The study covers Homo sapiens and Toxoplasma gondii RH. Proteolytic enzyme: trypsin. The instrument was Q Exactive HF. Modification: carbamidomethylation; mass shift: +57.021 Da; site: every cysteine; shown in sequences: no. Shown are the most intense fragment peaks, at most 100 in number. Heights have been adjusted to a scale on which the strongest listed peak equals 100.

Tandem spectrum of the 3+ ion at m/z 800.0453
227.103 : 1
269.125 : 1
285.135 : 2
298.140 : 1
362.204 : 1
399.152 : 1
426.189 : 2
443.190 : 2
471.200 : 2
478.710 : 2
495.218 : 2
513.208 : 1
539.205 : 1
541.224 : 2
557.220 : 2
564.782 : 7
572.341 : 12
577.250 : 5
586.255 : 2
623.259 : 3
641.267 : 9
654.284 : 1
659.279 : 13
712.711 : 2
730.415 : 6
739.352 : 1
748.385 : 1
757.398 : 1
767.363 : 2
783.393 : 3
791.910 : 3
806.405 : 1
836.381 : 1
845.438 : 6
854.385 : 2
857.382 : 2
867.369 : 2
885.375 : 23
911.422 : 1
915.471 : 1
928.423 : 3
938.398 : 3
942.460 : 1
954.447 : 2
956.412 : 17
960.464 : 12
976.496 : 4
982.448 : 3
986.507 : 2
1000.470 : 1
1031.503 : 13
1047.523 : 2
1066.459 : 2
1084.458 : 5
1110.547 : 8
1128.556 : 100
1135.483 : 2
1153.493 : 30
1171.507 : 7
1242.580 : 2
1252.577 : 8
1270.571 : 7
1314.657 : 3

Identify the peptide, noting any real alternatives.
* HFADTSPEAQSVPADDASPLSGAK, firm, 99%

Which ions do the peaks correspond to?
[(227.103, "int. PE"), (285.135, "b2"), (298.140, "int. PEA"), (362.204, "y4"), (399.152, "int. PADD"), (443.190, "b8^2"), (471.200, "b4"), (478.710, "b9^2"), (557.220, "int. PADDAS"), (564.782, "y12^2"), (572.341, "y6"), (577.250, "b11-H2O^2"), (586.255, "b11^2"), (641.267, "b6-H2O"), (659.279, "b6"), (730.415, "y8"), (845.438, "y9"), (857.382, "a8"), (867.369, "b8-H2O"), (885.375, "b8"), (928.423, "a9"), (938.398, "b9-H2O"), (942.460, "y10-H2O"), (956.412, "b9"), (960.464, "y10"), (1031.503, "y11"), (1066.459, "b10-H2O"), (1110.547, "y12-H2O"), (1128.556, "y12"), (1153.493, "b11-H2O"), (1171.507, "b11"), (1242.580, "a12"), (1270.571, "b12"), (1314.657, "y14")]